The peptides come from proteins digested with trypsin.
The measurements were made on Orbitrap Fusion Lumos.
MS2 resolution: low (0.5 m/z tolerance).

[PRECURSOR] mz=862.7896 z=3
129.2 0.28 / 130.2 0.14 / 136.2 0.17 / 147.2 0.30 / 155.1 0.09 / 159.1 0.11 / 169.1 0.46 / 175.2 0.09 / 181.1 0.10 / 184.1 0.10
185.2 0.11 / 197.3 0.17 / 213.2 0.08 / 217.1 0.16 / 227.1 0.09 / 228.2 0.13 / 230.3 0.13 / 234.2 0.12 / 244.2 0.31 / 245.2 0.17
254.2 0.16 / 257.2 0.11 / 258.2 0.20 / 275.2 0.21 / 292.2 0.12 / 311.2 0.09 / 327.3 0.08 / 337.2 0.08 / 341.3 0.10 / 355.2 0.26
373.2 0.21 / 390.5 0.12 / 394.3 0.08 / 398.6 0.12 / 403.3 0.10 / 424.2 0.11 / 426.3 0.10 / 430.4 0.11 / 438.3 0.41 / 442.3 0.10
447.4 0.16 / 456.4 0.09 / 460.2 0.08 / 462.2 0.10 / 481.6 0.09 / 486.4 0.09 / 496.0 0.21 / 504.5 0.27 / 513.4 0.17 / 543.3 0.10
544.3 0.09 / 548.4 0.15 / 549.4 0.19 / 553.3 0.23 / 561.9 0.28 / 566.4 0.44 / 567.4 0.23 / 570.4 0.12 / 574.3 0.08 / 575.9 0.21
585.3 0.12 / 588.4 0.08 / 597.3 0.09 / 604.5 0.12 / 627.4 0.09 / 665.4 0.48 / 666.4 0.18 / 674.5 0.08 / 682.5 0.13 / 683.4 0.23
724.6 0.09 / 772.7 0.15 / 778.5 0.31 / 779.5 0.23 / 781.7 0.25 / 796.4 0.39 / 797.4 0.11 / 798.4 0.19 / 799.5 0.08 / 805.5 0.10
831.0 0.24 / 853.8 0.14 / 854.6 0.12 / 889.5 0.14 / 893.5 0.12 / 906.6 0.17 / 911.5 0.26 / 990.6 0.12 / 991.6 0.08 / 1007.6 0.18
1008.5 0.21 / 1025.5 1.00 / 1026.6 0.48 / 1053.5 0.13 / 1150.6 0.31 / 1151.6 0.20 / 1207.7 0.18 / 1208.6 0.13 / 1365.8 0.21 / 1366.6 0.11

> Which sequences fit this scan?
AGTPEKVDLNPVGTGPFQLVQYQK
Confidence in the match: very high, 99%

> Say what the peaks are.
mz,ion
147.2,y1
275.2,y2
438.3,y3
566.4,y4
665.4,y5
778.5,y6
906.6,y7
1053.5,y8
1150.6,y9
1207.7,y10
604.5,y10^2+
1365.8,y12
781.7,y14^2+
230.3,b3
327.3,b4
798.4,b8
911.5,b9
1025.5,b10
513.4,b10^2+
561.9,b11^2+
257.2,y2-18
258.2,y2-17
549.4,y4-17
889.5,y7-17
893.5,b9-18
1007.6,b10-18
1008.5,b10-17
456.4,b9^2+ or b5
683.4,b7 or y12^2+
136.2,imm Y
799.5,b8 isotope
1026.6,b10 isotope
1151.6,y9 isotope
1208.6,y10 isotope
1366.6,y12 isotope

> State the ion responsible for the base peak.
m/z 1025.5, ion b10, the first 10 residues (AGTPEKVDLN), charge 1+.

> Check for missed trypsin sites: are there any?
Total missed: 1 (after K6).

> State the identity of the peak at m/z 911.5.
The ion b9 gives the peak at m/z 911.5; it corresponds to the first 9 residues (AGTPEKVDL), charge 1+.